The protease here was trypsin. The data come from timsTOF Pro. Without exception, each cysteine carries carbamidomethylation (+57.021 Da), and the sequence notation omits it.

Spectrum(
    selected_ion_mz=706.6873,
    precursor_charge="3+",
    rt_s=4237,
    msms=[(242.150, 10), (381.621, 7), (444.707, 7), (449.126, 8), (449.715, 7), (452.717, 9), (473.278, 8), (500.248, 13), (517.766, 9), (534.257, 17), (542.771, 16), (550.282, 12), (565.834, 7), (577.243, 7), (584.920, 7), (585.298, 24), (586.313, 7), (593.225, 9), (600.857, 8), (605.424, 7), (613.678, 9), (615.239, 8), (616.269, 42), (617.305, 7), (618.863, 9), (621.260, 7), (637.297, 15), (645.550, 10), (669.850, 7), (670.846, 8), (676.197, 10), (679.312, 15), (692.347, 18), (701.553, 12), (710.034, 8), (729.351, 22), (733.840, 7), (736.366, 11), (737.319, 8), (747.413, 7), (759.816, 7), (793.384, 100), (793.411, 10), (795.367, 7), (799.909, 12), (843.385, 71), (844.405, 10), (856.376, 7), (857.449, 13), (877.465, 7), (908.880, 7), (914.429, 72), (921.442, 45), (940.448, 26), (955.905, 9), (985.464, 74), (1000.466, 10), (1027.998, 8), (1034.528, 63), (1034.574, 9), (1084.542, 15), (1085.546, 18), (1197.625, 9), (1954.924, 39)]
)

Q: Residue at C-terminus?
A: Arginine (R)

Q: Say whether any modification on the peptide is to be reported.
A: Yes, modified as follows: oxidation on M17.

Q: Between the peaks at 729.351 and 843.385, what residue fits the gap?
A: The peaks are 114.034 apart, matching asparagine (N) with residue mass 114.043.

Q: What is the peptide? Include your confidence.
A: DRGATDINAAVLQGVDM[+15.9949]ISR (0.99)

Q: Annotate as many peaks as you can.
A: 793.384 = y7 | 985.464 = b10 | 914.429 = b9 | 843.385 = b8 | 1034.528 = y9 | 921.442 = y8 | 616.269 = b6 | 729.351 = b7 | 1085.546 = b11 isotope | 534.257 = b11-NH3(2+) | 542.771 = b11(2+) | 637.297 = y5 | 1084.542 = b11 | 857.449 = y8-CH4SO | 736.366 = y6 | 242.150 = int LQ | 1197.625 = b12 | 517.766 = y9(2+) | 452.717 = y8-NH3(2+)

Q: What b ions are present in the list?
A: b6, b7, b8, b9, b10, b11 and b12.

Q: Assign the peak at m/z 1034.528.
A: m/z 1034.528 corresponds to y9, i.e. the last 9 residues (LQGVDMISR), charge 1+.